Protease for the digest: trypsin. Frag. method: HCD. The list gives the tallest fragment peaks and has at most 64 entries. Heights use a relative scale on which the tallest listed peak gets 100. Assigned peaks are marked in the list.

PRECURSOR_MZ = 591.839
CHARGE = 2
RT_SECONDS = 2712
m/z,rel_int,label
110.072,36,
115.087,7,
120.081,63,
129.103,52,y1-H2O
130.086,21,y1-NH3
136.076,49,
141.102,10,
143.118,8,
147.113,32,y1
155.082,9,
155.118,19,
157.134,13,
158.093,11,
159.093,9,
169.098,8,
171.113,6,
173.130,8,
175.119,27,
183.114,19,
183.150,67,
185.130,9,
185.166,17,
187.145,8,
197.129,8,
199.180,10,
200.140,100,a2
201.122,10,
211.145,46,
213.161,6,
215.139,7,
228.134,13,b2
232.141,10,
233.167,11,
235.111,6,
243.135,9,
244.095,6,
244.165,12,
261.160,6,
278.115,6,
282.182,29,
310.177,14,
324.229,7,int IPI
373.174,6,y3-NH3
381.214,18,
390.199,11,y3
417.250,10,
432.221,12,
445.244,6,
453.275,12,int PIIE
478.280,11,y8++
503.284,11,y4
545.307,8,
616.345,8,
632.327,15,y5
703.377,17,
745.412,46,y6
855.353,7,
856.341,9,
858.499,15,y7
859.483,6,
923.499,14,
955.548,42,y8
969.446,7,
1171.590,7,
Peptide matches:
#1 NIPIIELNEK (very high, 99%)
PTMs: none | Elemental formula: C53H91N13O17 | Intensity explained: 35%